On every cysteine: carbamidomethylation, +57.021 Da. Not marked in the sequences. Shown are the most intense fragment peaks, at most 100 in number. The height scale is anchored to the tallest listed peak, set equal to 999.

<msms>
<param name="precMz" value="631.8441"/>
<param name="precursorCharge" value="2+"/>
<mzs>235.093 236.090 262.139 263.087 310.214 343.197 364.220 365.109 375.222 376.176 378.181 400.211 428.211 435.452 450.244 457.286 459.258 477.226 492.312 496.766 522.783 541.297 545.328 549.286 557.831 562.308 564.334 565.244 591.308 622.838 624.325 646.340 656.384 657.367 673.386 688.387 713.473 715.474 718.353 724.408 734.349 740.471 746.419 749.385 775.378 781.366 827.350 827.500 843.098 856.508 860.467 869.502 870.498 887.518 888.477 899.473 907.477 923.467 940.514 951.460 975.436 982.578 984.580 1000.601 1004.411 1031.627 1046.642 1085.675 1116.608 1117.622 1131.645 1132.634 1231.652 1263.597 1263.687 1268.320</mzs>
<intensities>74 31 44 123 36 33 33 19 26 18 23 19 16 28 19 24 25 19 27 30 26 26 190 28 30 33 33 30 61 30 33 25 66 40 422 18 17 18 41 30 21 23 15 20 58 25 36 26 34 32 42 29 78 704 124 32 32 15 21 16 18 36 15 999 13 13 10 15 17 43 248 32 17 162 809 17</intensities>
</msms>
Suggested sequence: MMIK(hib)QGLLDK (prob. 90%)
Mods: hydroxyisobutyrylation on K4; Formula: C55H99N13O16S2; Theoretical neutral mass: 1261.6774 Da; Precursor mass error: -3.0 ppm; Bond coverage: 8 of 9; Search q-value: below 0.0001; Protein match: H/ACA ribonucleoprotein complex subunit DKC1 (Dkc1, Q9ESX5); Residues: 391-400; Precursor neutral mass: 1261.674 Da; Order not fixed by the main ion series: D9-K10
Labelled peaks:
1000.601 y8
887.518 y7
673.386 y6
1131.645 y9
545.328 y5
888.477 b7
263.087 b2
870.498 y7-17
235.093 a2
775.378 b6
262.139 y2
860.467 a7
718.353 b5
982.578 y8-18
343.197 int K(hib)Q
622.838 precursor-18^2
869.502 y7-18
375.222 y3
376.176 b3

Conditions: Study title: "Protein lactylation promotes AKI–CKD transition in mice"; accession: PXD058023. Organism of origin: Mus musculus. Sample details: material: kidney. Digested with trypsin. Acquisition was done on timsTOF Pro. Note that fragments of known charge are reported as if singly charged.